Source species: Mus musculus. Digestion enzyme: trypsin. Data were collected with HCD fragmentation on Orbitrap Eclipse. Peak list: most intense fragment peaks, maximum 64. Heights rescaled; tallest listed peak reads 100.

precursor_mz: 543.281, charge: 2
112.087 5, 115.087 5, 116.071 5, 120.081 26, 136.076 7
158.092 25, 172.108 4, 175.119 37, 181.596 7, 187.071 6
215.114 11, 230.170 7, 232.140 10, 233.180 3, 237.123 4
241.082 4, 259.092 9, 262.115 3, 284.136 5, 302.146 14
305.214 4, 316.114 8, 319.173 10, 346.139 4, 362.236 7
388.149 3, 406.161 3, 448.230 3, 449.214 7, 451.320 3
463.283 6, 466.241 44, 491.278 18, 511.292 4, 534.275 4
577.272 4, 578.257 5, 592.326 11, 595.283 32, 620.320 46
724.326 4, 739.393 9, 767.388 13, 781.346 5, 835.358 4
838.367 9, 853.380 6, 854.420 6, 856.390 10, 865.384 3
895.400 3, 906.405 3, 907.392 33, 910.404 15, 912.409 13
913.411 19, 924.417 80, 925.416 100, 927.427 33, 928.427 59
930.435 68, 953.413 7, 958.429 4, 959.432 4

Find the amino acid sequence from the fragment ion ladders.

The uncharged mass of the precursor at m/z 543.281 (2+) is 1084.547 Da.

y ladder (C-terminus first), start = water + proton (19.018):
y1 175.119: +156.101 = R
y2 232.140: +57.021 = G
y3 319.173: +87.033 = S
y4 466.241: +147.068 = F
y5 595.283: +129.042 = E
y6 724.326: +129.043 = E
Step from the final y ion to the whole peptide (MH+): 361.23 = G with the terminal +304.21

b series, N-terminal residue first, counted from a proton (1.007):
b1 362.236: +361.229 = G with the terminal +304.21
b2 491.278: +129.042 = E
b3 620.320: +129.042 = E
b4 767.388: +147.068 = F
b5 854.420: +87.032 = S
Whole peptide (MH+, less water) minus the last b ion: 213.12 = maybe G + R, or N + V; order not shown

Assigned peptide [TMTpro]-GEEFSGR, theoretical mass 1084.547 Da.

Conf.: confident, 99%
Explained peaks:
112.087	R-NH3 immonium
120.081	F immonium
158.092	y1-NH3
175.119	y1
215.114	y2-NH3
232.140	y2
302.146	y3-NH3
305.214	tag ion
319.173	y3
362.236	b1
388.149	internal EEF-H2O
406.161	internal EEF
448.230	y4-H2O
449.214	y4-NH3
463.283	a2
466.241	y4
491.278	b2
534.275	p-H2O++
577.272	y5-H2O
578.257	y5-NH3
592.326	a3
595.283	y5
620.320	b3
724.326	y6
739.393	a4
767.388	b4
854.420	b5